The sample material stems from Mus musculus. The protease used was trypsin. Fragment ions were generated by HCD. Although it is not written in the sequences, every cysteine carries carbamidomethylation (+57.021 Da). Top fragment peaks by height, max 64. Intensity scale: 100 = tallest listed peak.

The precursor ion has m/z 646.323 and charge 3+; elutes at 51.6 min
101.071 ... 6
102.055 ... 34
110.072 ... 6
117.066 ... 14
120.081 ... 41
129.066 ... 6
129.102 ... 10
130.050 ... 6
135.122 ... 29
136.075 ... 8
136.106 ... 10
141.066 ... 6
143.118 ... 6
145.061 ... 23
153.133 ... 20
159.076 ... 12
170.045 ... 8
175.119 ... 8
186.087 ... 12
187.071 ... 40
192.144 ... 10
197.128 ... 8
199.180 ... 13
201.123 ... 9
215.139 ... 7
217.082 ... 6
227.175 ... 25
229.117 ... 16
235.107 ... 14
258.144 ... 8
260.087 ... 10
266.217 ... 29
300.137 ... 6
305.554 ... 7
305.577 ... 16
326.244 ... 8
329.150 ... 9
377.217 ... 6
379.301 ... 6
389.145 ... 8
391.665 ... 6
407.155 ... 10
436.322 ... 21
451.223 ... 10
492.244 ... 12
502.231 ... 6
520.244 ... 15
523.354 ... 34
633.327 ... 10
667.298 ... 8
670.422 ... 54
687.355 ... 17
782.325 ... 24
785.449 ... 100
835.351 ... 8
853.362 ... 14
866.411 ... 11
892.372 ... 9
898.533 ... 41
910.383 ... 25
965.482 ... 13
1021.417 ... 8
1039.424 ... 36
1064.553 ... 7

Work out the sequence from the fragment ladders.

The neutral mass of the precursor (m/z 646.323, 3+) is 1935.947 Da.

The y series is read from the C-terminus and starts from water plus a proton (19.018):
y1 153.133: +134.115 = K(+6.02)
y2 266.217: +113.084 = L/I
y3 379.301: +113.084 = L/I
y4 436.322: +57.021 = G
y5 523.354: +87.032 = S
y6 670.422: +147.068 = F
y7 785.449: +115.027 = D
y8 898.533: +113.084 = L/I
Whole peptide (MH+) minus the last y ion: 1038.42 = a stretch of undetermined residues

b series (read from the N-terminus; start 1.007, a proton):
b2 145.061: +144.054 = a gap that may be G + S (this step gives no order)
b3 260.087: +115.026 = D
b 451.223: +191.136 = a stretch of undetermined residues
b 667.298: +216.075 = a gap that may be D + T, or E + S (this step gives no order)
b 782.325: +115.027 = D
b 853.362: +71.037 = A
b 910.383: +57.021 = G
b 1039.424: +129.041 = E

These singly charged ions give only part of the sequence: {144.054}D{191.136}{216.075}DAGELDFSGLLK[Label:13C(6)]. Leu and Ile weigh the same, so both are written L.

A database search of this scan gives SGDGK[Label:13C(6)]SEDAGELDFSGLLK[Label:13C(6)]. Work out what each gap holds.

144.054 Da is SG, whose residues add up to 144.053.
191.136 Da is GK[Label:13C(6)], whose residues add up to 191.137.
216.075 Da is SE, whose residues add up to 216.075.
Whole peptide: calculated 1935.946 Da, measured 1935.947.

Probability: 0.99
Annotated peaks:
| m/z | ion |
|---|---|
| 101.071 | int(AG-CO) |
| 102.055 | imm(E) |
| 117.066 | a2+ |
| 120.081 | imm(F) |
| 129.066 | int(AG) |
| 135.122 | y1-H2O+ |
| 136.106 | y1-NH3+ |
| 145.061 | b2+ |
| 153.133 | y1+ |
| 159.076 | int(DA-CO) |
| 187.071 | int(DA) |
| 192.144 | int(GK[Label:13C(6)]) |
| 199.180 | int(LL-CO) |
| 201.123 | int(LD-CO) |
| 217.082 | int(SE) |
| 227.175 | int(LL) |
| 229.117 | int(LD) |
| 235.107 | int(FS) |
| 258.144 | int(SGL) |
| 260.087 | b3+ |
| 266.217 | y2+ |
| 379.301 | y3+ |
| 391.665 | b8++ |
| 407.155 | int(DFSG) |
| 436.322 | y4+ |
| 451.223 | b5+ |
| 520.244 | b6-H2O+ |
| 523.354 | y5+ |
| 667.298 | b7+ |
| 670.422 | y6+ |
| 782.325 | b8+ |
| 785.449 | y7+ |
| 835.351 | b9-H2O+ |
| 853.362 | b9+ |
| 892.372 | b10-H2O+ |
| 898.533 | y8+ |
| 910.383 | b10+ |
| 1021.417 | b11-H2O+ |
| 1039.424 | b11+ |